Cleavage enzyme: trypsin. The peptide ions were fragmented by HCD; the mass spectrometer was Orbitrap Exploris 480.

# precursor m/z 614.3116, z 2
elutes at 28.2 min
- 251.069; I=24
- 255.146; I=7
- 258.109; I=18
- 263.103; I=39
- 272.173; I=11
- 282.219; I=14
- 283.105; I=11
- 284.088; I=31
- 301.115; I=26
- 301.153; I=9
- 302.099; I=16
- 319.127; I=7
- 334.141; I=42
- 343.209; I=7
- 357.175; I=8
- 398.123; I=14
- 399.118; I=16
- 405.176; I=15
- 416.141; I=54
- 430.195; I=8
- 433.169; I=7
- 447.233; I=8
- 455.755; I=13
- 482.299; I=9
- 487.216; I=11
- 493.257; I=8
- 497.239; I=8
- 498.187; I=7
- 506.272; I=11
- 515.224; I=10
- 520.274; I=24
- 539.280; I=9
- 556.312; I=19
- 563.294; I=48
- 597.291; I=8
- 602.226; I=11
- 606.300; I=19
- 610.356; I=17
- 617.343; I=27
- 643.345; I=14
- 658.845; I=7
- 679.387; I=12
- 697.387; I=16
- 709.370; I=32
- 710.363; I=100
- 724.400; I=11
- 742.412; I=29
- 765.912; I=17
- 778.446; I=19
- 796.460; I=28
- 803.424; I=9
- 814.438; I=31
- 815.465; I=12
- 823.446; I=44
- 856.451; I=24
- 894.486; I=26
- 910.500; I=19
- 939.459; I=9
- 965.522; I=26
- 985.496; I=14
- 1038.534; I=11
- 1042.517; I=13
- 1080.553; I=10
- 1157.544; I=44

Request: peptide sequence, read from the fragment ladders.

Precursor: m/z 614.3116; charge: 2+; neutral mass: 1226.609 Da.

Reading the y ions from the C-terminus, with water plus a proton (19.018) as the start:
y2 272.173: +253.155 = maybe P + R; order not shown
y3 343.209: +71.036 = A
y4 506.272: +163.063 = Y
y5 563.294: +57.022 = G
y6 710.363: +147.069 = F
y7 823.446: +113.083 = L/I
y8 894.486: +71.040 = A
y9 965.522: +71.036 = A
y10 1080.553: +115.031 = D
The whole peptide (MH+) lies 147.06 above the last y ion, matching F

From a start of one proton (1.007), the b ions read from the N-terminal end:
b2 263.103: +262.096 = maybe D + F, or M + M; order not shown
b3 334.141: +71.038 = A
b4 405.176: +71.035 = A

These steps get as far as FDAALFGYA[253.155 Da], leaving the gaps open. L stands for leucine or isoleucine, which have the same mass.

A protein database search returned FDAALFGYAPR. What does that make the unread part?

The gap of 253.155 is PR, calculated 253.154.
Calculated mass 1226.608 Da; observed 1226.609 Da.

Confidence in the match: 0.99
Peaks accounted for: y2 (272.173), y3 (343.209), y4 (506.272), y5 (563.294), y6 (710.363), y7 (823.446), y8 (894.486), y9 (965.522), y10 (1080.553), b2 (263.103), b3 (334.141), b4 (405.176), y2-NH3 (255.146), int(DAA) (258.109)